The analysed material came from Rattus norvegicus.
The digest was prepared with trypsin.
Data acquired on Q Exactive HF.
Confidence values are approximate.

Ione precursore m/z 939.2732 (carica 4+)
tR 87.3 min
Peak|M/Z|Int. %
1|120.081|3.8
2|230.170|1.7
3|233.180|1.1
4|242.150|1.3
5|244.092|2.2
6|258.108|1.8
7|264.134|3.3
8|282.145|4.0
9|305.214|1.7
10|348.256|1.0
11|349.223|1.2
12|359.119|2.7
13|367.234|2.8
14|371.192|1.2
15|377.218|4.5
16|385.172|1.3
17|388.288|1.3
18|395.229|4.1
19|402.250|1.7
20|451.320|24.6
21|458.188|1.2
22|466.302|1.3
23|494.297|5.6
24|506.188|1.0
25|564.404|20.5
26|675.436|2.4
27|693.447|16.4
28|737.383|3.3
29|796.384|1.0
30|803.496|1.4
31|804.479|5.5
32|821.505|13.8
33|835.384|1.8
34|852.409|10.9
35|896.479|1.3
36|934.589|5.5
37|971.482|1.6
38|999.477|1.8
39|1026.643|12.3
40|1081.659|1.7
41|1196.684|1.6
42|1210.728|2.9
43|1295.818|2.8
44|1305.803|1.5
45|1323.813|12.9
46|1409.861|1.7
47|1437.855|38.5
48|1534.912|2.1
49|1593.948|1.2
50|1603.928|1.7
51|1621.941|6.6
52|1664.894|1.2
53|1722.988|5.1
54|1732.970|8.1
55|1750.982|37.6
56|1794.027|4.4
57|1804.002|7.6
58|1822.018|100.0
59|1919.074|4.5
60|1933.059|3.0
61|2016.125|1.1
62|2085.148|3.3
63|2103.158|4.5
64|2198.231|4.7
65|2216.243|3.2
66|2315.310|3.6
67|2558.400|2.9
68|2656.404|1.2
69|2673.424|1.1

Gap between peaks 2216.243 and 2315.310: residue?
The difference is 99.067, which corresponds to valine (V), residue mass 99.068.

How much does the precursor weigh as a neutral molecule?
3753.064 Da, obtained as 4 × (m/z − 1.00728).

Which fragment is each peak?
mz,ion
451.320,y1 +K[+304.2071]
564.404,y2 +L
693.447,y3 +E
821.505,y4 +Q
934.589,y5 +L
1081.659,y6 +F
1196.684,y7 +D
1933.059,y14
1026.643,b4
1210.728,b6 +PS
1323.813,b7 +I
1437.855,b8 +N
1534.912,b9 +P
1621.941,b10 +S
1750.982,b11 +E
1822.018,b12 +A
1919.074,b13 +P
2016.125,b14 +P
2103.158,b15 +S
2216.243,b16 +I
2315.310,b17 +V
2558.400,b19 +NE
2673.424,b20 +D
675.436,y3-18
803.496,y4-18
804.479,y4-17
402.250,y4-18^2
1305.803,b7-18
1603.928,b10-18
1732.970,b11-18
1804.002,b12-18
2085.148,b15-18
2198.231,b16-18
2656.404,b20-17
1295.818,a7
1409.861,a8
1593.948,a10
1722.988,a11
1794.027,a12
242.150,internal LQ
244.092,internal NE
258.108,internal QE
264.134,internal PPS-18
282.145,internal PPS
359.119,internal NED
371.192,internal LQE
385.172,internal PSEA
395.229,internal PPSI
458.188,internal VNED
494.297,internal PPSIV
506.188,internal NEDF
120.081,immonium F
305.214,tag ion

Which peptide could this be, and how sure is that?
[+304.2071]-TTSK[+304.2071]PSINPSEAPPSIVNEDFLQELK[+304.2071] - 99%

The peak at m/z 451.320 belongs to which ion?
That peak, m/z 451.320, is y1: the last residue (K), charge 1+.

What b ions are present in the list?
b4, b6, b7, b8, b9, b10, b11, b12, b13, b14, b15, b16, b17, b19 and b20.